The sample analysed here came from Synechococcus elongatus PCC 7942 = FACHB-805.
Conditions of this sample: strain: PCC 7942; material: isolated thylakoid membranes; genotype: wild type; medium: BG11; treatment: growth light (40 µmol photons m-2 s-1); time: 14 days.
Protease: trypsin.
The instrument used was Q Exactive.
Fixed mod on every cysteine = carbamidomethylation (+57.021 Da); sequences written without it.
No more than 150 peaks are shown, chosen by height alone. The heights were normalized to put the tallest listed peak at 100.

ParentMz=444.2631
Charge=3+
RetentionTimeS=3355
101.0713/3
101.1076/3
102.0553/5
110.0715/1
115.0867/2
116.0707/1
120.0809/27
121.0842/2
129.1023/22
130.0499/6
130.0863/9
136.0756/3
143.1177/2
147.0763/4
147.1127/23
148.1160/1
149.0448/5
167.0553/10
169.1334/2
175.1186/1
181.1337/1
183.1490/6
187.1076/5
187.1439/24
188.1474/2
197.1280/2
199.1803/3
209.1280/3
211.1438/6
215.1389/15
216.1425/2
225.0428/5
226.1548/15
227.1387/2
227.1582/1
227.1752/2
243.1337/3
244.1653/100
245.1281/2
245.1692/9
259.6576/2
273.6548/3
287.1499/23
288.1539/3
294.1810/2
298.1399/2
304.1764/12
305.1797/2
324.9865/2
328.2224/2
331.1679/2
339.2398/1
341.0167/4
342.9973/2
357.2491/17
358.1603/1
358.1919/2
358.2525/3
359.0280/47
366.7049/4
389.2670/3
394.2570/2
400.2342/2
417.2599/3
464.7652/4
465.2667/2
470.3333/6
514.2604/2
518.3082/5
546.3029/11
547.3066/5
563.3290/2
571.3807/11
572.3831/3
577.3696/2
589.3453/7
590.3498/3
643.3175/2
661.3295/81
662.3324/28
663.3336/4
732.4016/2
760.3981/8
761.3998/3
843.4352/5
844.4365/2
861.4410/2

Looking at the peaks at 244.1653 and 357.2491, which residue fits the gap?
The observed gap, 113.0838, agrees with the residue mass of leucine or isoleucine (L/I), 113.0841.

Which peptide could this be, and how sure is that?
FRLEDVTLLPK
Reliability: 0.99
Other candidates: none

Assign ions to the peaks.
y2 = 244.1653, b5 = 661.3295, b5 13C = 662.3324, imm. F = 120.0809, internal-TL-CO = 187.1439, b2-NH3 = 287.1499, y1 = 147.1127, y1-H2O = 129.1023, y3 = 357.2491, internal-TL = 215.1389, y2-H2O = 226.1548, b2 = 304.1764, b4 = 546.3029, y5 = 571.3807, y2 13C = 245.1692, y1-NH3 = 130.0863, b6 = 760.3981, y4 = 470.3333, internal-LP-CO = 183.1490, internal-LP = 211.1438, imm. E = 102.0553, b4 13C = 547.3066, a4 = 518.3082, b7-H2O = 843.4352, b5 13C2 = 663.3336, internal-LL-CO = 199.1803, y3 13C = 358.2525, b3 = 417.2599, b2-NH3 13C = 288.1539, a3 = 389.2670, internal-LE = 243.1337, y5 13C = 572.3831, imm. K = 101.1076, b6 13C = 761.3998, b4++ = 273.6548, b3-NH3 = 400.2342, b2 13C = 305.1797, internal-RLED = 514.2604, b7 = 861.4410, internal-TL-CO 13C = 188.1474, b5++ = 331.1679, imm. F 13C = 121.0842, y2-NH3 = 227.1387, b5-H2O = 643.3175, internal-LL = 227.1752, internal-TL 13C = 216.1425, b7-H2O 13C = 844.4365, a6 = 732.4016, internal-TLL = 328.2224, internal-TL-H2O = 197.1280, y3-H2O = 339.2398, y1 13C = 148.1160, y2-H2O 13C = 227.1582, internal-LED = 358.1603

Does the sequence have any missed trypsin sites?
1 skipped, after R2.